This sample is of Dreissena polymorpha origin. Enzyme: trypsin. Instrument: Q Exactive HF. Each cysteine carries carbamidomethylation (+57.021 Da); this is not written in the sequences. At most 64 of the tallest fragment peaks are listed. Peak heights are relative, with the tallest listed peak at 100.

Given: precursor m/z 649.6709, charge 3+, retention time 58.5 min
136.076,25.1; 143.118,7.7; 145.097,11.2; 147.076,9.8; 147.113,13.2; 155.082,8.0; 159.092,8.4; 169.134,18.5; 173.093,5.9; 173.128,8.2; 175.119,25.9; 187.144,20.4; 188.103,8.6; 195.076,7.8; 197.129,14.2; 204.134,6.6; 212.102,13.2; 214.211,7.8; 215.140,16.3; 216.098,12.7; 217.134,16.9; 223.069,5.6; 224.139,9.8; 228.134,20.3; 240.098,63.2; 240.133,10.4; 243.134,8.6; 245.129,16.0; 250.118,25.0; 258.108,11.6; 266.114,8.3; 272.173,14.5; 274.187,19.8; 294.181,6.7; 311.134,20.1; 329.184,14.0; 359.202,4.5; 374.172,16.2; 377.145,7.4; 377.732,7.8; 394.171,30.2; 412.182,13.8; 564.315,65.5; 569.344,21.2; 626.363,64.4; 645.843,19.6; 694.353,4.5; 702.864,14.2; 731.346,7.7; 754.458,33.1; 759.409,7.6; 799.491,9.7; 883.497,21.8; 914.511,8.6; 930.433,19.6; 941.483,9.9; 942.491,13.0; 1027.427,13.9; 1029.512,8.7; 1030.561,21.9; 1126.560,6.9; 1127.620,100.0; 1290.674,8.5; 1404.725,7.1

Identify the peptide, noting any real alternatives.
EQATINYPFEKGPLSPR
Assignment confidence: firm
Could also be: none in contention

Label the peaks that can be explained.
y10+ 1127.620
y10++ 564.315
y6+ 626.363
b2-H2O+ 240.098
y7+ 754.458
y1+ 175.119
imm(Y) 136.076
y9+ 1030.561
y8+ 883.497
y5+ 569.344
TI-CO internal 187.144
y4-NH3++ 228.134
b3-H2O+ 311.134
y11++ 645.843
PF-CO internal 217.134
TI internal 215.140
PFE internal 374.172
PF internal 245.129
y2+ 272.173
y12++ 702.864
TI-H2O internal 197.129
TIN internal 329.184
b4-H2O+ 412.182
b2+ 258.108
AT-CO internal 145.097
y11+ 1290.674
GP internal 155.082
y7++ 377.732
y13++ 759.409
y12+ 1404.725
AT internal 173.093
y12-NH3++ 694.353
y3+ 359.202

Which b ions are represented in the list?
b2.